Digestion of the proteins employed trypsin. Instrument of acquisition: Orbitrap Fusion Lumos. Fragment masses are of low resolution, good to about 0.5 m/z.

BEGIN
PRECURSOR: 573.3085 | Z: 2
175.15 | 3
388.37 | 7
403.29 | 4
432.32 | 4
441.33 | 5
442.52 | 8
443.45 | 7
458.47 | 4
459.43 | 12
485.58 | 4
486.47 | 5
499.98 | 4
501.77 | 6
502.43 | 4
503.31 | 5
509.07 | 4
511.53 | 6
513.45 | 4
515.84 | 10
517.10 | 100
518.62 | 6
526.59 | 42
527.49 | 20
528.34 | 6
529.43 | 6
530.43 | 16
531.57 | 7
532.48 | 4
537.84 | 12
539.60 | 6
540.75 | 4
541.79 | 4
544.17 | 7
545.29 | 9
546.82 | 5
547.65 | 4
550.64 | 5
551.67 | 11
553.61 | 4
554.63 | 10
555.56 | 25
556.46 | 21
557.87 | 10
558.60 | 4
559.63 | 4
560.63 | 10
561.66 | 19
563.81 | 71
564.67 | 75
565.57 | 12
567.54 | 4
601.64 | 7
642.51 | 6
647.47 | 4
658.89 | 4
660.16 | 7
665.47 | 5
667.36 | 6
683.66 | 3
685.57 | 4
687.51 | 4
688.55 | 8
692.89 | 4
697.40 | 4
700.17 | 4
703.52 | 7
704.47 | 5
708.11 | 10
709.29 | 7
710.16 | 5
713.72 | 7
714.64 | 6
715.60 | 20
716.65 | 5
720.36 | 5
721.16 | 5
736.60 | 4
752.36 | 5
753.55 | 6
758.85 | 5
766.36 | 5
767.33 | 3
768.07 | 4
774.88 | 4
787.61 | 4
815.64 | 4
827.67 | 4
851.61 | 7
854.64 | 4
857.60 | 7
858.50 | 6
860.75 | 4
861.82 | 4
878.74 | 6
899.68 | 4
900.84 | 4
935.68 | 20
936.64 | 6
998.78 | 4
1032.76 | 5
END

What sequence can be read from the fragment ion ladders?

In neutral form, the 2+ precursor at m/z 573.3085 has a mass of 1144.602 Da.

y ladder, read from the C-terminal end, beginning with water plus a proton (19.018):
y1 175.15: +156.13 = R
y? 388.37: +213.22 = possibly G + R, or N + V
y? 459.43: +71.06 = A
y? 530.43: +71.00 = A
y? 715.60: +185.17 = possibly A + N, or G + K/Q
y? 935.68: +220.08 = possibly G + Y
MH+ minus the last y ion: 209.93 = possibly L/I + P

b fragments, read from the N-terminus, starting with one proton (1.007):
b? 545.29: +544.28 = an unresolved gap
b? 687.51: +142.22 = maybe A + A

b 545.29 plus y 715.60 differs from the neutral mass plus two protons by 114.27 = N
b 545.29 plus y 530.43 differs from the neutral mass plus two protons by 70.90 = A

Together the steps give <209.93><220.08>NAAA<213.22>R, with each open stretch written as its mass.

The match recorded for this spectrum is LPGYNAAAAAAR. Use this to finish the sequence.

Gap 209.93 -> LP (210.137)
Gap 220.08 -> GY (220.085)
Gap 213.22 -> AAA (213.111)
The peptide's calculated mass is 1144.599 Da.

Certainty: confident
Peak identities: y1+ (175.15); y4+ (388.37); y5+ (459.43); y6+ (530.43); y8+ (715.60); y10+ (935.68); y11++ (517.10); b5+ (545.29); b7+ (687.51); y6-NH3+ (513.45); parent-H2O++ (564.67); y6+ M+1 (531.57); y8+ M+1 (716.65); y10+ M+1 (936.64)